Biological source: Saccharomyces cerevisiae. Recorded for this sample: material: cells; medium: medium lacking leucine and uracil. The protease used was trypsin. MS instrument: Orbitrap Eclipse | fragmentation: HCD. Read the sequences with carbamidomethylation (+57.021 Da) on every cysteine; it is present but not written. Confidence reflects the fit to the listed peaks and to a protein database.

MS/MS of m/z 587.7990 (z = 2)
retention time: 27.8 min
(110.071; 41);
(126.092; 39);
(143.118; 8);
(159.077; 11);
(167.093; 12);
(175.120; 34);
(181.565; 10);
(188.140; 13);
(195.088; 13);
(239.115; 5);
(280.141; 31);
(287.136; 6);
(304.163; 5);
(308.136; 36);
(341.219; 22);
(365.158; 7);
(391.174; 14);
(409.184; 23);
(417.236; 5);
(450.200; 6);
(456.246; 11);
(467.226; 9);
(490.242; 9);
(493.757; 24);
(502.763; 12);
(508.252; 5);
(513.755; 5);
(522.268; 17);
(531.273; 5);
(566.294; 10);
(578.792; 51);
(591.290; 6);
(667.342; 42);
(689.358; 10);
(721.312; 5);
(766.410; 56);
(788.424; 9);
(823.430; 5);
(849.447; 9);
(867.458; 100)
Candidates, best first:
1) (+42.01)-AGHTVTVYER - 90%
Modifications: acetylation on the N-terminus | Molecular formula: C51H79N15O17 | Mass error: +4.8 ppm | Intensity explained: 78% | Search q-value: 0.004 | Protein: Glutamate synthase [NADH] (GLT1, Q12680) | Position in protein: 1804-1813 | Protein's organism: Saccharomyces cerevisiae | Precursor neutral mass: 1173.583 Da | Order not fixed by the main ion series: none
Annotated peaks: 175.12 -> y1, 304.16 -> y2, 467.23 -> y3, 566.29 -> y4, 667.34 -> y5, 766.41 -> y6, 867.46 -> y7, 502.76 -> y8++, 531.27 -> y9++, 308.14 -> b3, 409.18 -> b4, 508.25 -> b5, 287.14 -> y2-NH3, 450.20 -> y3-NH3, 849.45 -> y7-H2O, 493.76 -> y8-H2O++, 522.27 -> y9-H2O++, 391.17 -> b4-H2O, 490.24 -> b5-H2O, 591.29 -> b6-H2O, 280.14 -> a3, 578.79 -> precursor-H2O++, 167.09 -> GH-CO internal, 195.09 -> GH internal, 239.12 -> HT internal, 110.07 -> H immonium